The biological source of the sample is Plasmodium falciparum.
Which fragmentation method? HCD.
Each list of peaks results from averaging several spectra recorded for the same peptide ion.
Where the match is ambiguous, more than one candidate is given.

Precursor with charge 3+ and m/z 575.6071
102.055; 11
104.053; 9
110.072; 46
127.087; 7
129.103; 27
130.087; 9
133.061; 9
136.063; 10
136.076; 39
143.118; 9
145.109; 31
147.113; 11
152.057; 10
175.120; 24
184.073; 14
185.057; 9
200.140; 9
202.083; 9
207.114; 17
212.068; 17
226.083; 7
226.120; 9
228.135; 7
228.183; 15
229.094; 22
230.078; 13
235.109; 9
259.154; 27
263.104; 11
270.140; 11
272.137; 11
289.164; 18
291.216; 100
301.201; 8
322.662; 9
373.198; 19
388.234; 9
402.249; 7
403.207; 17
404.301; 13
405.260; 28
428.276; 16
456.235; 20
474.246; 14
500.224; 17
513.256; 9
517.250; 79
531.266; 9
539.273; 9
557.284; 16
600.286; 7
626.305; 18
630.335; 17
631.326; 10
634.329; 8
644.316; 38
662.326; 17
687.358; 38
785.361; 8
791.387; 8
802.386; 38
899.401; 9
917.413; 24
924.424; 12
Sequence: (+144.10)-NNTTSFDNGINNNR
Chance of being right: 0.99
PTMs: an iTRAQ 4-plex tag on the N-terminus; Stretches of unproven order: T4-S5, F6-D7
Explained peaks: whole tag at 145.109; y(1) at 175.120; b(1) at 259.154; y(2)-17 at 272.137; y(2) at 289.164; b(2) at 373.198; y(3) at 403.207; b(3)-18 at 456.235; b(3) at 474.246; y(4)-17 at 500.224; y(4) at 517.250; b(4)-18 at 557.284; y(5) at 630.335; a(5) at 634.329; b(5)-18 at 644.316; b(5) at 662.326; y(6) at 687.358; b(6)-18 at 791.387; y(8)-17 at 899.401; b(7) at 924.424